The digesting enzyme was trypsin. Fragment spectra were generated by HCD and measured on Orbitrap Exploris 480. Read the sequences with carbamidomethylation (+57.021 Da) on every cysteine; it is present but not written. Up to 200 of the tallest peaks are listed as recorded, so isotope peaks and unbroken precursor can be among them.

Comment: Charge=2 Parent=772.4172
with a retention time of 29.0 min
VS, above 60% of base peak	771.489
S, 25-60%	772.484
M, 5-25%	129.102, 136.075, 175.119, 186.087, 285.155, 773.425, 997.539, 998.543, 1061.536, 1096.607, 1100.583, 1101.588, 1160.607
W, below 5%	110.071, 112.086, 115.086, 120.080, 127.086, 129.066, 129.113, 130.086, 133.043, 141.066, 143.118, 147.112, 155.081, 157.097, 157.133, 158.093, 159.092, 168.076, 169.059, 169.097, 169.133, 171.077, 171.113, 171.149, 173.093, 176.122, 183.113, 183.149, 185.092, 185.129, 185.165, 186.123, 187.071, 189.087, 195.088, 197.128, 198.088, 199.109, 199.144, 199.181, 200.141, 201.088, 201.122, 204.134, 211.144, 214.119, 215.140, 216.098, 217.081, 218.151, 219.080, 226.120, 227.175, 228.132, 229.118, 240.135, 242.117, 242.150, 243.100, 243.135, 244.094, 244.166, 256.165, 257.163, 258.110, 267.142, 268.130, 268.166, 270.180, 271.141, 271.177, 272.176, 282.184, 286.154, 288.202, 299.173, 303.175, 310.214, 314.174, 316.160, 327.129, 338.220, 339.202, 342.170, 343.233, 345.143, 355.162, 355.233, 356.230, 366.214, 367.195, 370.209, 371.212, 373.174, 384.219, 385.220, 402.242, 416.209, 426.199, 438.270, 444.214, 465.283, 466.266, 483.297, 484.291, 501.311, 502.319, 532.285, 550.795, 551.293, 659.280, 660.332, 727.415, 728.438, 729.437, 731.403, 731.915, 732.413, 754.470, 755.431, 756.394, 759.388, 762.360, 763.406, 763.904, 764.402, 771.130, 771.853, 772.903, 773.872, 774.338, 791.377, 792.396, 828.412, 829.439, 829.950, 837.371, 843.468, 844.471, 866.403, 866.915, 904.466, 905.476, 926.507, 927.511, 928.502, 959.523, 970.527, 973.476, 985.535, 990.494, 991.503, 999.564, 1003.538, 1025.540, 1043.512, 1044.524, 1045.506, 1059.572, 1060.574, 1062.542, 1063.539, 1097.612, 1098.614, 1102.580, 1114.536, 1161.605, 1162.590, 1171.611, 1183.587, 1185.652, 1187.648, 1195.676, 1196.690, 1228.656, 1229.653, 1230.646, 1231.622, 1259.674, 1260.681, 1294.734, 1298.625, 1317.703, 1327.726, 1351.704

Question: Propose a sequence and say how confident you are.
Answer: QGVVVAM[Oxidation]DNIVVGAR, 99%

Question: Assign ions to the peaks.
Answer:
112.09  immonium R-17
129.11  immonium R
158.09  a2
168.08  b2-18
169.06  b2-17
175.12  y1
176.12  y1 isotope
186.09  b2
228.13  int. VGA
256.17  int. GVV
257.16  a3
267.14  b3-18
268.13  b3-17
270.18  int. VVA
285.16  b3
286.15  y3-17
303.18  y3
355.23  int. GVVV
356.23  a4
366.21  b4-18
367.20  b4-17
384.22  b4
385.22  b4 isotope
402.24  y4
465.28  b5-18
466.27  b5-17
483.30  b5
484.29  y5-17
501.31  y5
502.32  y5 isotope
728.44  y7
729.44  y7 isotope
763.41  p-18^2+
763.90  p-18^2+ isotope
764.40  p-18^2+ 2nd isotope
843.47  y8
844.47  y8 isotope
926.51  y9-64
927.51  y9-64 isotope
973.48  y9-17
990.49  y9
991.50  y9 isotope
997.54  y10-64
998.54  y10-64 isotope
1043.51  b10
1044.52  b10 isotope
1061.54  y10
1062.54  y10 isotope
1063.54  y10 2nd isotope
1096.61  y11-64
1097.61  y11-64 isotope
1098.61  y11-64 2nd isotope
1160.61  y11
1161.61  y11 isotope
1195.68  y12-64
1196.69  y12-64 isotope
1259.67  y12
1260.68  y12 isotope
1294.73  y13-64
1351.70  b14-18

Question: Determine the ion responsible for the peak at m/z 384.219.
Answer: The m/z 384.219 peak is b4, meaning the first 4 residues (QGVV), charge 1+.